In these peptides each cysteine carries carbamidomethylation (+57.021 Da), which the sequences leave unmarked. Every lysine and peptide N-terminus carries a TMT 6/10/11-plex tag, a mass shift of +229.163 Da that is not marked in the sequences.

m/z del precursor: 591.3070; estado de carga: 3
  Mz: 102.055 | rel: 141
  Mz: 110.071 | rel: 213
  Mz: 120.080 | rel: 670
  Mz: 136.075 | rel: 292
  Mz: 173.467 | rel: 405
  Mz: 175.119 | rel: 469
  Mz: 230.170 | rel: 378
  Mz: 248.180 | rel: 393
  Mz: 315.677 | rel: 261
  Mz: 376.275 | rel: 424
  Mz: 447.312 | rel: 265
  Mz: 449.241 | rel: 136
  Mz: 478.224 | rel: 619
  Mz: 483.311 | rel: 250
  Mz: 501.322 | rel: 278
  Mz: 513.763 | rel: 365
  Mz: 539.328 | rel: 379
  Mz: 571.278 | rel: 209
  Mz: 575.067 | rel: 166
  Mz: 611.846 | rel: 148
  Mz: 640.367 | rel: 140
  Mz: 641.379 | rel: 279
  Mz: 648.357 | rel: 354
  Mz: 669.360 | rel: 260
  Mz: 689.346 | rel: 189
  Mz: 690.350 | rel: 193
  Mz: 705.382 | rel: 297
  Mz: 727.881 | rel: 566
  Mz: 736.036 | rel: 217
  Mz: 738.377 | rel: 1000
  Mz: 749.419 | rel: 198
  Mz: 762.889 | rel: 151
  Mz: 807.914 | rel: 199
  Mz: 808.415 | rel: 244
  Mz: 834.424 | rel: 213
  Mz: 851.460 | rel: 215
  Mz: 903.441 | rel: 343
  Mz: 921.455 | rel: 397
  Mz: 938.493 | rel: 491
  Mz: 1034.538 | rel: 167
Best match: GLTM[+15.9949]GESLFLSTDR (high)
PTMs: oxidation on M4 | Molecular formula: C73[13C]4H127N18[15N]O26S | Precursor mass error: -1.9 ppm | Matched intensity: 53% | Backbone bonds with an ion: 8 of 13 | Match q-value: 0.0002 | Neutral mass: 1770.899 Da | Order not shown by the fragments: G1-T3, F9-L10, S11-D13
Fragment assignments: 175.119 (y1), 478.224 (y4), 738.377 (y6), 851.460 (y7), 938.493 (y8), 501.322 (b3), 648.357 (b4), 705.382 (b5), 834.424 (b6), 921.455 (b7), 1034.538 (b8), 483.311 (b3-18), 641.379 (b5-64), 903.441 (b7-18), 449.241 (internal-FLST), 102.055 (immonium E), 120.080 (immonium F), 230.170 (whole tag)

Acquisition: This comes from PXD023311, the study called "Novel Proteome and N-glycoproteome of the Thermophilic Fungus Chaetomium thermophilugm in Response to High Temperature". Sample: Thermochaetoides thermophila. The sample: strain: CGMCC 3.17990; material: mycelium; medium: CCM medium; time: 3 days growth; temperature: 30, 50 and 55 °C mixed in one TMT set; fraction: 3. The proteins underwent trypsin digestion. Instrument and fragmentation method: Q Exactive Plus, HCD.